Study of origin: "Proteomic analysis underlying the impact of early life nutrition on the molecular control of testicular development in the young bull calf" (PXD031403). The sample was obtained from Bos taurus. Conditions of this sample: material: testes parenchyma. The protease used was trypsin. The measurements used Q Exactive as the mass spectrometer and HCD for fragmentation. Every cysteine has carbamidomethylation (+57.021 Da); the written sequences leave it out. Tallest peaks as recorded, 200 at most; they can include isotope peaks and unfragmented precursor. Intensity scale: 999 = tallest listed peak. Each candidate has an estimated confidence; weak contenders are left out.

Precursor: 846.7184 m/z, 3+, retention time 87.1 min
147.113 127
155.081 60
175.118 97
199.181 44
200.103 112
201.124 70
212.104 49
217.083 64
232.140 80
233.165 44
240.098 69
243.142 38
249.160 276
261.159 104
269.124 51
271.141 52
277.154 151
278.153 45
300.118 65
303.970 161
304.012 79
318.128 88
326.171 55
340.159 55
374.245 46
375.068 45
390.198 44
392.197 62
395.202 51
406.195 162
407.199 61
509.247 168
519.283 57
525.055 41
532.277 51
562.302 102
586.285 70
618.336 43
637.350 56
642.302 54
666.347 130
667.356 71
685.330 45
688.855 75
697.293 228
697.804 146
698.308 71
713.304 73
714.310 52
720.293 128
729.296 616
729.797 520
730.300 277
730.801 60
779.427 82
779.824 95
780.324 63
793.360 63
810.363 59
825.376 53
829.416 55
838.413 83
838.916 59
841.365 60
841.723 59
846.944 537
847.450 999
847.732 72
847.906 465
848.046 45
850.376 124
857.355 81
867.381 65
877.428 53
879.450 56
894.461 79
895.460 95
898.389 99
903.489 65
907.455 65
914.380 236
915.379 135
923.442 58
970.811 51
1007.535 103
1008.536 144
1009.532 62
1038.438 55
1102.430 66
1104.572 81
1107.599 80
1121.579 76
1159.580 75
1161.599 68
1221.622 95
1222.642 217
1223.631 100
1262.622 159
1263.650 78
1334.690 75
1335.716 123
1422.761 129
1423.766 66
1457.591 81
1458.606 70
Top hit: YIELFLNSTPGGGSGMGGSGM(ox)GGYGR
ID confidence: 99%
Close rivals: none
Precursor error: +0.7 ppm
Bonds covered: 15 of 25
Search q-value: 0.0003
Protein: Heteroous nuclear ribonucleoprotein H3 (HNRNPH3, A0A3Q1N8Z4)
Measured neutral mass: 2537.133 Da
Order not shown by the fragments: Y1-I2, N7-S8, P10-S14, G15-M16, G18-S19, G20-M21
Labelled peaks:
- 175.12: y1
- 212.10: int. PGG
- 232.14: y2
- 249.16: a2
- 269.12: int. PGGG
- 277.15: b2
- 374.25: int. LFL
- 390.20: int. ELF
- 395.20: y3
- 406.20: b3
- 407.20: b3 isotope
- 509.25: y5
- 519.28: b4
- 666.35: b5
- 667.36: b5 isotope
- 697.29: y17-64^2+
- 713.30: y7
- 714.31: y7 isotope
- 720.29: y17-18^2+
- 729.30: y17^2+
- 729.80: y17^2+ isotope
- 730.30: y17^2+ 2nd isotope
- 730.80: y17^2+ 3rd isotope
- 779.43: b6
- 779.82: y18^2+
- 780.32: y18^2+ isotope
- 793.36: y9-64
- 850.38: y10-64
- 857.36: y9
- 914.38: y10
- 915.38: y10 isotope
- 1038.44: y12-64
- 1102.43: y12
- 1161.60: b10-17
- 1457.59: y17
- 1458.61: y17 isotope
Likely also present: AGAASLDVIQEVEYVK/2 at m/z 846.45, with y1 147.11, b3 200.10, b4 271.14, b7 586.29, y5 637.35, y8 1007.54